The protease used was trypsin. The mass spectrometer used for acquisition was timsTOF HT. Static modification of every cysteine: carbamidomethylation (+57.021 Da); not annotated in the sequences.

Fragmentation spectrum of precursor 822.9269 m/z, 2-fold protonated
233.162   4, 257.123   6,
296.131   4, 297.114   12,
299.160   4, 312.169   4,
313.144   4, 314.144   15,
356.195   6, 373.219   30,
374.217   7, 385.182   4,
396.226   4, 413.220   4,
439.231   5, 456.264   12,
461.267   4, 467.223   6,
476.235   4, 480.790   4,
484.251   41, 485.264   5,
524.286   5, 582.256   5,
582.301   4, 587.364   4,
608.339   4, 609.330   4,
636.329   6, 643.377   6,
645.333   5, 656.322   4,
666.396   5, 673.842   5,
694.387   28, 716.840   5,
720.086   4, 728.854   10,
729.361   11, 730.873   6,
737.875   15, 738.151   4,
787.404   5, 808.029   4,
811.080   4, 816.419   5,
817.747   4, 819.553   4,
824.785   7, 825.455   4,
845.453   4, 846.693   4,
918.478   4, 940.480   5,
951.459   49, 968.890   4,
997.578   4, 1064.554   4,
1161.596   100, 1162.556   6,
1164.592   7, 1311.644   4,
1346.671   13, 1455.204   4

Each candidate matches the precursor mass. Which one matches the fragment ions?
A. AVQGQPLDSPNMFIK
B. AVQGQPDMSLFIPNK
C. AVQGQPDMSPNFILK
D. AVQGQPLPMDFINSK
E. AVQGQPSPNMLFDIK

Answer D: AVQGQPLPMDFINSK. Matching the b and y ions to the spectrum gives 12 for A, 9 for B, 9 for C, 14 for D and 9 for E.

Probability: 99%
What each peak is:
int(QGQ)	314.144
b4	356.195
int(GQPL)	396.226
y4	461.267
b5-NH3	467.223
y8++	476.235
b5	484.251
y5	608.339
y11-H2O++	636.329
y11++	645.333
a7	666.396
y12++	673.842
b7	694.387
y13-H2O++	728.854
y13-NH3++	729.361
y13++	737.875
y14++	787.404
y8	951.459
y9	1064.554
y10	1161.596
y12	1346.671